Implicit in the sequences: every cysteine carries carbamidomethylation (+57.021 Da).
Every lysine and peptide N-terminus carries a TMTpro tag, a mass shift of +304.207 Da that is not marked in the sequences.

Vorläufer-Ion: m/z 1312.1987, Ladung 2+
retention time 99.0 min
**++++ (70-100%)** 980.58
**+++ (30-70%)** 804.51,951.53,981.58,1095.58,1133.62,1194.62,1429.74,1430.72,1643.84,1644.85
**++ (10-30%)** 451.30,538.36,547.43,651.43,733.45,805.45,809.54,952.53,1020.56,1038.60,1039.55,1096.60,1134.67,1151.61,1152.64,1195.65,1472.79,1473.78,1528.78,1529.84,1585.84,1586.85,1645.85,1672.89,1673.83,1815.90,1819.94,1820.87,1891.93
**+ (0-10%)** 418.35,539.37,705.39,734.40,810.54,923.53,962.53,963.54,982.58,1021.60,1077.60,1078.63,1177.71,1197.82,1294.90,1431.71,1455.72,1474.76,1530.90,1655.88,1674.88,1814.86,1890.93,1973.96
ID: LEWAFSLYDVDGNGTISK
Conf.: 99%
Chemical formula: C108[13C]14H185N23[15N]4O36 | Theoretical neutral mass: 2622.3827 Da | Intensity explained: 92% | Bonds covered: 15 of 17 | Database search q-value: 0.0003 | Neutral mass: 2622.383 Da | Residues the ladder does not order: Y8-D9, G14-T15
Ion assignments: 451.30 = y1+ | 538.36 = y2+ | 651.43 = y3+ | 809.54 = y5+ | 923.53 = y6+ | 980.58 = y7+ | 1095.58 = y8+ | 1194.62 = y9+ | 1472.79 = y11+ | 1585.84 = y12+ | 1672.89 = y13+ | 1819.94 = y14+ | 1890.93 = y15+ | 418.35 = b1+ | 547.43 = b2+ | 733.45 = b3+ | 804.51 = b4+ | 951.53 = b5+ | 1038.60 = b6+ | 1151.61 = b7+ | 1429.74 = b9+ | 1528.78 = b10+ | 1643.84 = b11+ | 1814.86 = b13+ | 962.53 = y7-H2O+ | 963.54 = y7-NH3+ | 1077.60 = y8-H2O+ | 1177.71 = y9-NH3+ | 1455.72 = y11-NH3+ | 1655.88 = y13-NH3+ | 1020.56 = b6-H2O+ | 1133.62 = b7-H2O+ | 705.39 = a3+ | 539.37 = y2+ 13C | 734.40 = b3+ 13C | 805.45 = b4+ 13C | 810.54 = y5+ 13C | 952.53 = b5+ 13C | 981.58 = y7+ 13C | 1021.60 = b6-H2O+ 13C | 1039.55 = b6+ 13C | 1096.60 = y8+ 13C | 1134.67 = b7-H2O+ 13C | 1152.64 = b7+ 13C | 1195.65 = y9+ 13C | 1430.72 = b9+ 13C | 1473.78 = y11+ 13C | 1529.84 = b10+ 13C | 1586.85 = y12+ 13C | 1644.85 = b11+ 13C | 1673.83 = y13+ 13C | 1820.87 = y14+ 13C

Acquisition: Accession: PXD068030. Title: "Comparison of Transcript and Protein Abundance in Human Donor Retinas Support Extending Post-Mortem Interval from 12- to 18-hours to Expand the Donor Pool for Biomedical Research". The sample analysed here came from Homo sapiens. Sample conditions: material: retina (macular punch inferior to fovea); mixed in multiplex: post-mortem interval 12 h and 18 h, 7 donors; fraction: high pH fraction 32% acetonitrile. The proteins had been digested by trypsin. Precursors were fragmented using CID; instrument: Orbitrap Eclipse. Fragment m/z values are accurate only to about 0.5.